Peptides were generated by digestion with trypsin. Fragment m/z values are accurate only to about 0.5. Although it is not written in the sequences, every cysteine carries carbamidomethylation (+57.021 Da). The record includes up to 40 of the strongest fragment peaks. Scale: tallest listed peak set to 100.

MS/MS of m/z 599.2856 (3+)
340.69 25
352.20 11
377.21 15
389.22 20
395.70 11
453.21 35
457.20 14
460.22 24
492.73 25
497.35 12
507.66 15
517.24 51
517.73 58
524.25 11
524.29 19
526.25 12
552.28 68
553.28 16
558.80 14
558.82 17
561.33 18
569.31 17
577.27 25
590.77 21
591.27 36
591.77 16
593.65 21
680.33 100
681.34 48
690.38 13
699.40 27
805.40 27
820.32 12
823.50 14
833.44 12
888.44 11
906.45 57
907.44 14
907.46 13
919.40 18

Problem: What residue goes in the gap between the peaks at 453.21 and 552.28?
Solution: The interval measures 99.07 and matches valine (V), residue mass 99.07.

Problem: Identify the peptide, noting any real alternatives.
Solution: HGEEVQPITDEEREK [very high, 99%]

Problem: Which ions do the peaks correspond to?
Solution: {"340.69": "b6++ or y8+++", "389.22": "b7++", "453.21": "b4+", "524.29": "a5+", "552.28": "b5+", "553.28": "b5+ 13C", "558.82": "y9++", "561.33": "y4+", "593.65": "p-H2O+++", "680.33": "b6+", "681.34": "b6+ 13C", "690.38": "y5+", "805.40": "y6+", "888.44": "y7-H2O+", "906.45": "y7+", "907.44": "y7+ 13C"}

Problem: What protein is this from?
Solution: Nuclear protein STH1/NPS1 (STH1, P32597), residues 430 to 444.

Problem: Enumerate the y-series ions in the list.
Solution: y4, y5, y6, y7 and y9.

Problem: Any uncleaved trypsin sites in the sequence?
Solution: 1, namely after R13.

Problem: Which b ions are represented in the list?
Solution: b4, b5, b6 and b7.